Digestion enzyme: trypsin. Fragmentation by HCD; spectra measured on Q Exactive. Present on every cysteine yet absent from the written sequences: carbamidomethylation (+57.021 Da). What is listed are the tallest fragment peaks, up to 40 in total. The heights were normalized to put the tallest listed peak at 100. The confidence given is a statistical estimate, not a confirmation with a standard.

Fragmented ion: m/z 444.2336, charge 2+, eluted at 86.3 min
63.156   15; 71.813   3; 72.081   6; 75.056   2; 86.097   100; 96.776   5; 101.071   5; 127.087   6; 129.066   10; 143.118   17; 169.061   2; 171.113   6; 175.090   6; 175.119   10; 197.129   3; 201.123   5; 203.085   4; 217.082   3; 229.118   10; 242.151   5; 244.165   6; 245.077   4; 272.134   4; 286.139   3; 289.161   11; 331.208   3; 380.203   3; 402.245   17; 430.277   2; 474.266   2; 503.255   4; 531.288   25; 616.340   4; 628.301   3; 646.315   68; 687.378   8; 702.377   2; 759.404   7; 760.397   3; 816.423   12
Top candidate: AGLDEINR [99%]
PTMs: none; Calculated mass: 886.4508 Da; Precursor error: +2.0 ppm; Residues whose order the peaks leave open: none
Peak annotations: 86.097 Imm-L/I; 646.315 y5; 531.288 y4; 402.245 y3; 143.118 int. GL-28; 816.423 y7; 289.161 y2; 129.066 b2; 175.119 y1; 229.118 int. LD; 759.404 y6; 171.113 int. GL; 242.151 b3; 101.071 a2; 201.123 int. LD-28; 272.134 y2-17; 245.077 int. DE; 217.082 int. DE-28; 628.301 y5-18; 286.139 int. GLD; 380.203 y6^2+